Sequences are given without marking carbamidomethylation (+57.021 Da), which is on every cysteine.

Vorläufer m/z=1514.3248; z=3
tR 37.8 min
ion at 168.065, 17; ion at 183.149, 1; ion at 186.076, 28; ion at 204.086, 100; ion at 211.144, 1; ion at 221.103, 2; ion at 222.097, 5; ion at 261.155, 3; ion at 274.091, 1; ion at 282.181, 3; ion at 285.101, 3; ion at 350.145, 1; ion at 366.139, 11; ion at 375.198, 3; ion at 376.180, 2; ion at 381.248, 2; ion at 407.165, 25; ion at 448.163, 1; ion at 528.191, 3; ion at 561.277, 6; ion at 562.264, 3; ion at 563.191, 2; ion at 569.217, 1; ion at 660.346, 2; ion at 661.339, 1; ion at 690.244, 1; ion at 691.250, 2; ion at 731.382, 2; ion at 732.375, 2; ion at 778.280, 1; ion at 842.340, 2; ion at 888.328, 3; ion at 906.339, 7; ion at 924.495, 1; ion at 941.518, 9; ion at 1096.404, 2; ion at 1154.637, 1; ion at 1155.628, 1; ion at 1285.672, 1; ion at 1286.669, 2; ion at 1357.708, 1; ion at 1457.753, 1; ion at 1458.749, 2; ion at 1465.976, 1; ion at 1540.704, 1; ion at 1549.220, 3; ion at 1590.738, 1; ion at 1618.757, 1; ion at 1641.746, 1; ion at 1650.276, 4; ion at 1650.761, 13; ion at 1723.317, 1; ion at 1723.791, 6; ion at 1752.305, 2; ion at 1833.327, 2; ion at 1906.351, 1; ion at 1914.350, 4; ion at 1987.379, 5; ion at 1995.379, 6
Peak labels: none
Leading candidate: unknown
Observed mass: 4539.953 Da

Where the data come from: Tissue samples come in paired C and N pieces from nine donors (G2–G10), possibly cancer and adjacent normal tissue. Plasma and RB samples were processed in triplicate with additional pretreatment variants (SMSC, RPR). enzyme=trypsin. Peptides were fragmented with HCD.